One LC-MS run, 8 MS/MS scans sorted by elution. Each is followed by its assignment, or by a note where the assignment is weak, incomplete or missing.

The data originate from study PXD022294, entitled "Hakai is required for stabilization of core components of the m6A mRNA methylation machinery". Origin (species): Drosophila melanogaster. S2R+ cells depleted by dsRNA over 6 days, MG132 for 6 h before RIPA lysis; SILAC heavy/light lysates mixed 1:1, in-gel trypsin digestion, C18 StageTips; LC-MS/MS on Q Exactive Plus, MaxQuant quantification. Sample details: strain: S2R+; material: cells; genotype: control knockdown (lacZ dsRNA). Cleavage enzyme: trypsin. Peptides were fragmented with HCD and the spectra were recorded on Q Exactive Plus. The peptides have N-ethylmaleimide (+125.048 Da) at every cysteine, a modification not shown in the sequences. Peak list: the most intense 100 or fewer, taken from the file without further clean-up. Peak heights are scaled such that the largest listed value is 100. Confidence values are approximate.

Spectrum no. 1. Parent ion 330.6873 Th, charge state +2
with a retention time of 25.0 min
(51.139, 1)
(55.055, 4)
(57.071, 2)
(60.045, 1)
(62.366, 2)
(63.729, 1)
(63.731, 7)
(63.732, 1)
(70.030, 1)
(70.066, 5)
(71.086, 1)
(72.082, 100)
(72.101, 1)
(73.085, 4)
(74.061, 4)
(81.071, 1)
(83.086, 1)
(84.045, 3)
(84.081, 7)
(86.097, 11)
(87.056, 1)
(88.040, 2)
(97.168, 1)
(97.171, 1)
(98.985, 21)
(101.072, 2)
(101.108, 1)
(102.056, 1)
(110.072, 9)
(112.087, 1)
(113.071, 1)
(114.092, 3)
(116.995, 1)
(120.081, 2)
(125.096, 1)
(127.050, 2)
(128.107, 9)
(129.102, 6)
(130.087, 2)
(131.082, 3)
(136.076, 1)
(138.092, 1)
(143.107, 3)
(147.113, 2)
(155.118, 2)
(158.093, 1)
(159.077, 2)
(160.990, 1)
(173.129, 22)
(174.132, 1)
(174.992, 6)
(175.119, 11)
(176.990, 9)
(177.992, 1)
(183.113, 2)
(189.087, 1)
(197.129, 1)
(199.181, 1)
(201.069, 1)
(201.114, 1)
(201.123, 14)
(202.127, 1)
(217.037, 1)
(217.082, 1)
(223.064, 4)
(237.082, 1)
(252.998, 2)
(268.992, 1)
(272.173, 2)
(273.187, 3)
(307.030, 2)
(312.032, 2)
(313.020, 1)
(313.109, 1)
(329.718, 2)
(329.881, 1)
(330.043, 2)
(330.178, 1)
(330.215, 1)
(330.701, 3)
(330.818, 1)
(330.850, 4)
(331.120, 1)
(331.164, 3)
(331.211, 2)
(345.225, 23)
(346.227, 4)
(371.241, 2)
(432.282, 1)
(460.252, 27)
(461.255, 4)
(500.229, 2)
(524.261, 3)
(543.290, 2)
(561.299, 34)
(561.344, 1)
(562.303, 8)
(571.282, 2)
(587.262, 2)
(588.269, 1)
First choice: none found

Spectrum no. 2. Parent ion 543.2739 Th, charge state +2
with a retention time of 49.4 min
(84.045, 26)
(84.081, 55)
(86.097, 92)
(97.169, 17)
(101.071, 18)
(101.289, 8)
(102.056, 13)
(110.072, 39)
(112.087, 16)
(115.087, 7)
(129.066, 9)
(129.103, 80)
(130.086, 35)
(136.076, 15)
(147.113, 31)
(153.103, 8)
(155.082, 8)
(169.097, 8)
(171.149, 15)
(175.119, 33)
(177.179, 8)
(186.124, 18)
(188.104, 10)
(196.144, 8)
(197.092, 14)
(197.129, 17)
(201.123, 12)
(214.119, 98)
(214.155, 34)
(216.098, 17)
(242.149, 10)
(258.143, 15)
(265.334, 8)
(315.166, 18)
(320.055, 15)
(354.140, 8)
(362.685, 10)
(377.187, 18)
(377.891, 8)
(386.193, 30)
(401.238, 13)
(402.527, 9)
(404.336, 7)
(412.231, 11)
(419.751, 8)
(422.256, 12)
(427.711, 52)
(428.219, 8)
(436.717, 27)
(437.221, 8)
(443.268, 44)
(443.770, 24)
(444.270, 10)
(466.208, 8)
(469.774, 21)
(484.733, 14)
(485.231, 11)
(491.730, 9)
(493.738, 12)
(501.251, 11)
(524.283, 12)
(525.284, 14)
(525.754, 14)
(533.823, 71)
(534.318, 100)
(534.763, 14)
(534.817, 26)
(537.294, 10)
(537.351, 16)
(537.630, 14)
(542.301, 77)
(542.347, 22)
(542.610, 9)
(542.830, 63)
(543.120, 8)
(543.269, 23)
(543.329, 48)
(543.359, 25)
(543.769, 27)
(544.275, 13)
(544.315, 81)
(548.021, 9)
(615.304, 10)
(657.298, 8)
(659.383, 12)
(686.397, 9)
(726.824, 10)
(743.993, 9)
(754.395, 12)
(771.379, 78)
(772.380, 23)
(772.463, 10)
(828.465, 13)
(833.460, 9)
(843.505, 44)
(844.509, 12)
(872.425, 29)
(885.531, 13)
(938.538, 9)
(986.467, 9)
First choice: VNTPFDHQK [moderate]
Interpreted peaks: y1 = 147.11 | y3 = 412.23 | y6 = 771.38 | y6(2+) = 386.19 | y7 = 872.43 | y7(2+) = 436.72 | y8 = 986.47 | y8(2+) = 493.74 | b2 = 214.12 | b3 = 315.17 | y1-H2O = 129.10 | y1-NH3 = 130.09 | y2-NH3 = 258.14 | y6-H2O(2+) = 377.19 | y7-H2O(2+) = 427.71 | y8-H2O(2+) = 484.73 | b2-NH3 = 197.09 | a2 = 186.12 | prec-NH3(2+) = 534.76 | prec(2+) = 543.27 | imm. Q-NH3 = 84.05 | imm. K-NH3 = 84.08 | imm. Q = 101.07 | imm. H = 110.07 | y7(2+) 13C = 437.22 | y8-H2O(2+) 13C = 485.23 | prec(2+) 13C = 543.77 | prec(2+) 13C2 = 544.28 | y6 13C = 772.38
Likely also present: QLAIVRQEK [z=2] - b2 = 242.15 | y5 = 659.38 | y6 = 772.46 | y7 = 843.51 | b8 = 938.54

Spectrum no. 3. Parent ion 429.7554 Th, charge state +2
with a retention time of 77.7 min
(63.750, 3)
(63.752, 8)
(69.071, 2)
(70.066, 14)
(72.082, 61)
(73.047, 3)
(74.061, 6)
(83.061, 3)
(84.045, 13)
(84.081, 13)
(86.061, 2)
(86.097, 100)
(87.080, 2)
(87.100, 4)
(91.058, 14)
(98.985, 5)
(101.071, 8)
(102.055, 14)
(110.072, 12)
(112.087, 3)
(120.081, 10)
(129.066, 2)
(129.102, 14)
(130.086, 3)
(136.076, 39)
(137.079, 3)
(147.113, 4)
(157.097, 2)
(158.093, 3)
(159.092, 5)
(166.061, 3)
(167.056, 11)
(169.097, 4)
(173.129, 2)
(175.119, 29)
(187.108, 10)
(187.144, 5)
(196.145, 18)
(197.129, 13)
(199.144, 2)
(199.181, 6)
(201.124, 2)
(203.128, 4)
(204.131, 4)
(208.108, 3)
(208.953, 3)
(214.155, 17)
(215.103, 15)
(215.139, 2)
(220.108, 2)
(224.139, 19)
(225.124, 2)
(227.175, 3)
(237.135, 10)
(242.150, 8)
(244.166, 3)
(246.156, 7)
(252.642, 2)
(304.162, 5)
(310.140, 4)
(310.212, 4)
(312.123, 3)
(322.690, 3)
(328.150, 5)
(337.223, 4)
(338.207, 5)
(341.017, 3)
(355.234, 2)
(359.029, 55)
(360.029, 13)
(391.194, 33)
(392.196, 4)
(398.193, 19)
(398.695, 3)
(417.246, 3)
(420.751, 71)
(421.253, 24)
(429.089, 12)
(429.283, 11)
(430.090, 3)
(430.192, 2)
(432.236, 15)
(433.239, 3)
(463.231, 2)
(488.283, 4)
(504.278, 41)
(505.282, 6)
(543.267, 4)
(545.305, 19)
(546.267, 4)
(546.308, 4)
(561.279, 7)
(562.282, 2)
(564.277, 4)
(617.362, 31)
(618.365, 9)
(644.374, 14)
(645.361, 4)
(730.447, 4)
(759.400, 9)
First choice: QLILSER [high]
Mods: none; Mass error: -1.0 ppm; Protein match: C11.1, isoform A (c11.1, Q9W350); Species: Drosophila melanogaster; Residues whose order the peaks leave open: none
Interpreted peaks: y1 = 175.12 | y2 = 304.16 | y3 = 391.19 | y4 = 504.28 | y4(2+) = 252.64 | y5 = 617.36 | y6 = 730.45 | b2 = 242.15 | b3 = 355.23 | y1-NH3 = 158.09 | b2-H2O = 224.14 | b2-NH3 = 225.12 | b3-H2O = 337.22 | b3-NH3 = 338.21 | a1 = 101.07 | a2 = 214.16 | prec-H2O(2+) = 420.75 | imm. E-H2O = 84.05 | imm. L/I = 86.10 | imm. E = 102.06 | imm. R-NH3 = 112.09 | imm. L/I 13C = 87.10 | y3 13C = 392.20 | prec-H2O(2+) 13C = 421.25 | y4 13C = 505.28 | y5 13C = 618.37

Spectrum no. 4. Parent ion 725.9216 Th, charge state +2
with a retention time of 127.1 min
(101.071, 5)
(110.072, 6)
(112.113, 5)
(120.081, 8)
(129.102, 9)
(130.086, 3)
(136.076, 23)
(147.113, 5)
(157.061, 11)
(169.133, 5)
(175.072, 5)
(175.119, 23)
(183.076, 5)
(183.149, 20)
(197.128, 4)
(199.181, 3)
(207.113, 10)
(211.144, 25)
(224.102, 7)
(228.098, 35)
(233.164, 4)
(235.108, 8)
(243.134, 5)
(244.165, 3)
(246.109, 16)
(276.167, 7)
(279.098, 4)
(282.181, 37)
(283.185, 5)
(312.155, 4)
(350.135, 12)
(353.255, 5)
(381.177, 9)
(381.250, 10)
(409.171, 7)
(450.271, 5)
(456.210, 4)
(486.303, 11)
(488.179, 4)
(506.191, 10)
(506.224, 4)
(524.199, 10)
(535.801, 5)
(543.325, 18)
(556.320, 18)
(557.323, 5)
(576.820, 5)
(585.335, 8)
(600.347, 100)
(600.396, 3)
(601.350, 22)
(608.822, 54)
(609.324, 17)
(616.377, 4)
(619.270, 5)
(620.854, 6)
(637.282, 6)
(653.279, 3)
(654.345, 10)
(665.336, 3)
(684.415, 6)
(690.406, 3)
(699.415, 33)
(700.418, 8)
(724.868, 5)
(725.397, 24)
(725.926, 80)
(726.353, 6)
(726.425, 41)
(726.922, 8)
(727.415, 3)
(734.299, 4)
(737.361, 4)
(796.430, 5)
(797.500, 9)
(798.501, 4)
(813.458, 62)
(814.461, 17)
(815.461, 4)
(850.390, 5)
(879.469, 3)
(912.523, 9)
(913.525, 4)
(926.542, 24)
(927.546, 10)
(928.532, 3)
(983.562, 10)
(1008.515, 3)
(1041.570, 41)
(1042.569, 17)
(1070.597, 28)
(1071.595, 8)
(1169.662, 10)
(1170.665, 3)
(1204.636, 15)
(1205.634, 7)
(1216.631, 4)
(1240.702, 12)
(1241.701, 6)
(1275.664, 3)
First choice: none found
Part of the spectrum fits: SSAYDLNVGGPLTR [z=2] - b2 = 175.07 | y1 = 175.12 | b3 = 246.11 | y2 = 276.17 | b4 = 409.17 | y4 = 486.30 | b5 = 524.20 | y5 = 543.33 | y6 = 600.35 | b6 = 637.28 | y7 = 699.42 | y8 = 813.46 | b8 = 850.39 | y9 = 926.54 | y10 = 1041.57 | y11 = 1204.64 | y12 = 1275.66

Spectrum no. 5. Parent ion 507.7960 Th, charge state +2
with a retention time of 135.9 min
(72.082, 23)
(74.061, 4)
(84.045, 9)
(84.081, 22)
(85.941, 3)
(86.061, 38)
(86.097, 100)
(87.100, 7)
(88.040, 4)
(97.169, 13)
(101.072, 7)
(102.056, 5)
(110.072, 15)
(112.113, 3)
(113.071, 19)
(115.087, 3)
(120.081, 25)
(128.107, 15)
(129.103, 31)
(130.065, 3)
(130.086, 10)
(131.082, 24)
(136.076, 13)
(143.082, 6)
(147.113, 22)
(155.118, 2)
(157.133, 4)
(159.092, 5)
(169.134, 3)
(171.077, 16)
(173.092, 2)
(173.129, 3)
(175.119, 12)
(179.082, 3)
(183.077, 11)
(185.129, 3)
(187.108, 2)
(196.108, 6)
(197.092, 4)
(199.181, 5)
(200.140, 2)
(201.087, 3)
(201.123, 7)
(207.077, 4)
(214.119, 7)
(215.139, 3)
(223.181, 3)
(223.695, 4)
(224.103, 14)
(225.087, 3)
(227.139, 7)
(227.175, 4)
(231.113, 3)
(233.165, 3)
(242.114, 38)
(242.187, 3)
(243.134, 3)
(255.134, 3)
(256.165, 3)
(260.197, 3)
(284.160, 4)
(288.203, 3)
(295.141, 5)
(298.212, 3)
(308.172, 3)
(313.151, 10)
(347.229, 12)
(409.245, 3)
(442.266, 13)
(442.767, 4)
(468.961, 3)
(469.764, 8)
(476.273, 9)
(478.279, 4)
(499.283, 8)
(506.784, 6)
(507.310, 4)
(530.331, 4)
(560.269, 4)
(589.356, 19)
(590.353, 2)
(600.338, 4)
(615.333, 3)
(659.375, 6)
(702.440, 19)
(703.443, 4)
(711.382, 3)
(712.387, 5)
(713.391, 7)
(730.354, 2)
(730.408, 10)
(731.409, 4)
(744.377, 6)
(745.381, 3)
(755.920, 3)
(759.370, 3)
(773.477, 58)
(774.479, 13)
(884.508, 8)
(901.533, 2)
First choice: IEIEIEIR [very low] or LELELEIR [very low]
I/L variants: identical fragment masses.
Interpreted peaks (top candidate): y1 = 175.12 | y2 = 288.20 | y4 = 530.33 | y5 = 659.38 | b2 = 243.13 | a2 = 215.14 | prec-NH3(2+) = 499.28 | imm. E-H2O = 84.05 | imm. L/I = 86.10 | imm. E = 102.06 | imm. L/I 13C = 87.10

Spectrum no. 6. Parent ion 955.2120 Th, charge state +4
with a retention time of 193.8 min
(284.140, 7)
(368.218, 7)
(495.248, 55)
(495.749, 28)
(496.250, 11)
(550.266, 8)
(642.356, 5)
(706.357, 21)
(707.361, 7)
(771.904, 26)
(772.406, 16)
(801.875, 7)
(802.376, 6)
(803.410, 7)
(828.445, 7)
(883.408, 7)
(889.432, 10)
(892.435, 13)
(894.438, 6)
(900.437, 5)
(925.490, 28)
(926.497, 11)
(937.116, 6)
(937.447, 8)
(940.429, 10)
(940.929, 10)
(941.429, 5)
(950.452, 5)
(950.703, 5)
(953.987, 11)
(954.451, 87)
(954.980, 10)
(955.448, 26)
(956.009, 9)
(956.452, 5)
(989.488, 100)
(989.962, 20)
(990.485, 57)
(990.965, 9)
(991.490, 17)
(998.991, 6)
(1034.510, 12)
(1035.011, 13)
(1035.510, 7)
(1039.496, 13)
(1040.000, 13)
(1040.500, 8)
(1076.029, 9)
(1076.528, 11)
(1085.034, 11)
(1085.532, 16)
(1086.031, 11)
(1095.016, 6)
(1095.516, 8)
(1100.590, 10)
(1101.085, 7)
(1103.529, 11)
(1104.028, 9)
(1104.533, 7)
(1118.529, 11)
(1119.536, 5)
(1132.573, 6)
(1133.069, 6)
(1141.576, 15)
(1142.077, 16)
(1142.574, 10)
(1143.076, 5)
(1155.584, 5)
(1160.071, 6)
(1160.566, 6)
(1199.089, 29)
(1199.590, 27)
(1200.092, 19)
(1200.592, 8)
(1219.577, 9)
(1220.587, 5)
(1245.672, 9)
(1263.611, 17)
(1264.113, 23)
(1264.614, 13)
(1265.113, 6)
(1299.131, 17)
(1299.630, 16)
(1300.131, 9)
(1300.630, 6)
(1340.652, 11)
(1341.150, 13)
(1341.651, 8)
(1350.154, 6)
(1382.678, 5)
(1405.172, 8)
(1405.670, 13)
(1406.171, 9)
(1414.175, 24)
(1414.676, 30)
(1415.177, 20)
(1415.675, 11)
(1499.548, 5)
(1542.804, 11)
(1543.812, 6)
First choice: no confident match

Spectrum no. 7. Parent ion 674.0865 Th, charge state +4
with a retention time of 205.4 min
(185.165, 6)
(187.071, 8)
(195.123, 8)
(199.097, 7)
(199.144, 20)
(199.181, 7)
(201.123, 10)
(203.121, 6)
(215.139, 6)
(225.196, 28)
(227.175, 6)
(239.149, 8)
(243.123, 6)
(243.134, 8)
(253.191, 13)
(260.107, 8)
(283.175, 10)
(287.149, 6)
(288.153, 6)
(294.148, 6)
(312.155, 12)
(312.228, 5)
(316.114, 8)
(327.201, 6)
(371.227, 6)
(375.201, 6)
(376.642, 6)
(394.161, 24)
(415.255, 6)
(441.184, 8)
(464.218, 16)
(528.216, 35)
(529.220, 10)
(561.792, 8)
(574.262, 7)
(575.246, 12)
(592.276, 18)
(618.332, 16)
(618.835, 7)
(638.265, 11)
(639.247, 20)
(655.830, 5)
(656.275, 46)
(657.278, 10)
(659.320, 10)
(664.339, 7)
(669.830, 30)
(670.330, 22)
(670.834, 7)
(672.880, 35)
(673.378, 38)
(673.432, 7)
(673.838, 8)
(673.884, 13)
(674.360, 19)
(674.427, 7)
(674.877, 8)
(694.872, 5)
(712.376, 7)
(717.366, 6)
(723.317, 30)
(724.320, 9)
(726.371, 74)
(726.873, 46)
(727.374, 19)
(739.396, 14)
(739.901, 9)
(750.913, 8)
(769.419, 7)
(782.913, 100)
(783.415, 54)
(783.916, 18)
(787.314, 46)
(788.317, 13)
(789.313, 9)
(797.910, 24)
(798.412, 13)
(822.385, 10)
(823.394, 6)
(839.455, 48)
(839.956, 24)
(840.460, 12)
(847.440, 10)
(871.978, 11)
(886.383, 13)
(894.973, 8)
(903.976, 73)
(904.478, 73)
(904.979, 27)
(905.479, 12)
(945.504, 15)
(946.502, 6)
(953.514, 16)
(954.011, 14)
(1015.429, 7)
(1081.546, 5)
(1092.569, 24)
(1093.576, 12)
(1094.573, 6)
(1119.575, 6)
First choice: unidentified

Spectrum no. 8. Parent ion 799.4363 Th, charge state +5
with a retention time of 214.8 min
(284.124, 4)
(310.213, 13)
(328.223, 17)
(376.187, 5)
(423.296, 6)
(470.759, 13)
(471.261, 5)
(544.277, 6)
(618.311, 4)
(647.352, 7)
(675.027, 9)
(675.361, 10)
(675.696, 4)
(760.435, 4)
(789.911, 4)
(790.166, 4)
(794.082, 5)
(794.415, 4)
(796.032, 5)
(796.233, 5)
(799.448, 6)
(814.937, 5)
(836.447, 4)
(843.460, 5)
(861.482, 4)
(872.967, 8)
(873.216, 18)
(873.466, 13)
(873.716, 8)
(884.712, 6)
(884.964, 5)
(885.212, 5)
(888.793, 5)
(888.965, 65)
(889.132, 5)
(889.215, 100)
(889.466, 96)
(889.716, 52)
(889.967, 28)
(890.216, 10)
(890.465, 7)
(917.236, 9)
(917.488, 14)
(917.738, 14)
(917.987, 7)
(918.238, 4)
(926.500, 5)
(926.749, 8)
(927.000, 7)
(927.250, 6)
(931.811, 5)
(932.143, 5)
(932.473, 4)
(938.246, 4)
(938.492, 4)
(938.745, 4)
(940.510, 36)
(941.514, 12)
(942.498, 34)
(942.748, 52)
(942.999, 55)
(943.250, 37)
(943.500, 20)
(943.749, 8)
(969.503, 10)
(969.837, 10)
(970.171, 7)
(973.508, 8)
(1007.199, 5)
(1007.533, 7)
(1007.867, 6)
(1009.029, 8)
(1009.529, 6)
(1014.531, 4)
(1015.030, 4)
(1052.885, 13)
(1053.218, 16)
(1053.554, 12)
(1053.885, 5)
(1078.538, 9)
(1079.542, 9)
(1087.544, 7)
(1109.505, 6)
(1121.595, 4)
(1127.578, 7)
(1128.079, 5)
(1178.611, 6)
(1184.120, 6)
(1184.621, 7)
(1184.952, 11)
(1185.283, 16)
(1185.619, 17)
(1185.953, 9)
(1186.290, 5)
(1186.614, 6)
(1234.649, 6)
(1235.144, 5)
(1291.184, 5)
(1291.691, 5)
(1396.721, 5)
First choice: LITLPDAIHLLEGLDQLDLRNNPELVM(ox)PPKPSEASK [high]
Mods: oxidation on M27; Mass error: +4.0 ppm; Protein match: Protein flightless-1 (fliI, Q24020); Species: Drosophila melanogaster; Residues whose order the peaks leave open: L1-T3, L4-I8, G13-D18, L19-V26, P29-K30, P31-K36
Interpreted peaks: y6 = 618.31 | y8 = 843.46 | y9 = 940.51 | y9(2+) = 470.76 | y10 = 1087.54 | y10(2+) = 544.28 | y18(3+) = 675.03 | y24(3+) = 888.79 | y25(3+) = 931.81 | y26(3+) = 969.50 | y27(3+) = 1007.20 | y28(3+) = 1052.89 | b3 = 328.22 | b3-H2O = 310.21 | b4-H2O = 423.30 | prec-NH3(5+) = 796.03 | y9(2+) 13C = 471.26 | y18(3+) 13C = 675.36 | y18(3+) 13C2 = 675.70 | prec-NH3(5+) 13C = 796.23 | y24(3+) 13C = 889.13 | y25(3+) 13C = 932.14 | y25(3+) 13C2 = 932.47 | y9 13C = 941.51 | y26(3+) 13C = 969.84 | y26(3+) 13C2 = 970.17 | y27(3+) 13C = 1007.53 | y27(3+) 13C2 = 1007.87 | y28(3+) 13C = 1053.22 | y28(3+) 13C2 = 1053.55 | y28(3+) 13C3 = 1053.89